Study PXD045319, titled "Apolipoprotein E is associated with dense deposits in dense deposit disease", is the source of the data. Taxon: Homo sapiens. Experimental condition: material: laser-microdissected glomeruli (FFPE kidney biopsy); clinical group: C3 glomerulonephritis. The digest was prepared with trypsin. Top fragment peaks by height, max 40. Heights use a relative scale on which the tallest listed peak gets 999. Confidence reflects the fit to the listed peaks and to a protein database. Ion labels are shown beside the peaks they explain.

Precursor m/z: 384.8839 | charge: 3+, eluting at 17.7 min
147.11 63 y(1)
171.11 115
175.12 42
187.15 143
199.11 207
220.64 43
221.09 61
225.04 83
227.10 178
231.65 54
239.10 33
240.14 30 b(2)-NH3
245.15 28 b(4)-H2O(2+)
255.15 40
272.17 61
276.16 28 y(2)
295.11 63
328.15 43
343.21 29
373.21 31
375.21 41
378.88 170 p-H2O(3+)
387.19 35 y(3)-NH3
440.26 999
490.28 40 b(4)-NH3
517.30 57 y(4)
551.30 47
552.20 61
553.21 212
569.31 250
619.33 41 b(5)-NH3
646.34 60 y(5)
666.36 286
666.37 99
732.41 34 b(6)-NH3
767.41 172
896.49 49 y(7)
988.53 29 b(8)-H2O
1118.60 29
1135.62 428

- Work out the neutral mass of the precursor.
  1151.630 Da, found by subtracting 1.00728 from the m/z and multiplying the difference by 3.

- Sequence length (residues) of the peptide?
  9 amino acid residues.

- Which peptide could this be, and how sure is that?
  QKLHELQEK
Confidence in the match: 99%
Looks chimeric with: TPEPAPR/2 at m/z 384.21, with y(1) 175.12, b(2) 199.11, y(2) 272.17, b(3) 328.15, y(3) 343.21, y(4) 440.26, y(5) 569.31, y(6) 666.36